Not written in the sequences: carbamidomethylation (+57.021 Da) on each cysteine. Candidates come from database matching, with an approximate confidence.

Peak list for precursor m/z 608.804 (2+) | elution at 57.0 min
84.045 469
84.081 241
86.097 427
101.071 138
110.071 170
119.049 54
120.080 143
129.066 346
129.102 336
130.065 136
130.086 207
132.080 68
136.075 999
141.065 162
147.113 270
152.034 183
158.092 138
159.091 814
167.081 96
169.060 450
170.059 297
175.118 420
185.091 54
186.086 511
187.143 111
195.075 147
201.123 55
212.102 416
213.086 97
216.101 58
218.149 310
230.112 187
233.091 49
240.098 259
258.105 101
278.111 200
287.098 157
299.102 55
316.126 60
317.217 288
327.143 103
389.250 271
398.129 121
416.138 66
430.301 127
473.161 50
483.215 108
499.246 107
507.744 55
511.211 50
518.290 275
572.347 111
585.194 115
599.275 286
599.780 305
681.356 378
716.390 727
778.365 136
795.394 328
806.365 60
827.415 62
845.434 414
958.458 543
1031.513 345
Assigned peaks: {"y1": 147.113, "y2": 218.149, "y3": 317.217, "y4": 430.301, "y7": 716.390, "y8": 845.434, "y9": 1031.513, "b2": 186.086, "y1-18": 129.102, "y1-17": 130.086, "y2-17": 201.123, "y8-18": 827.415, "y9-17^2": 507.744, "b2-17": 169.060, "a2": 158.092, "internal GND": 287.098, "internal EGND": 416.138, "imm E-18": 84.045, "imm K-17": 84.081, "imm L/I": 86.097, "imm Q": 101.071, "imm W": 159.091}
What it could be:
1) GQWEGNDIVAK - 99%
Modifications: none | Elemental formula: C53H81N15O18 | Calculated monoisotopic mass: 1215.5884 Da | Cleavages seen: 7 of 10 | Protein: ILK (MEDL_63016, A0A8S3V1Y2) | Observed mass: 1215.593 Da | Residues whose order the peaks leave open: G1-Q2, G5-D7
Probably co-isolated: QEYNYETLR [z=2] - y1 175.118, b2 258.105, y3 389.250, y4 518.290, y5 681.356, y6 795.394, y7 958.458

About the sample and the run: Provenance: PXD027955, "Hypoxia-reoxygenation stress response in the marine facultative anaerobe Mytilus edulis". Sampled organism(s): Mytilus edulis. Recorded for this sample: material: digestive gland mitochondria; extract: phosphoprotein enrichment; treatment: normoxic control. The protein sample was treated with trypsin for digestion. The mass spectrometer was Q Exactive.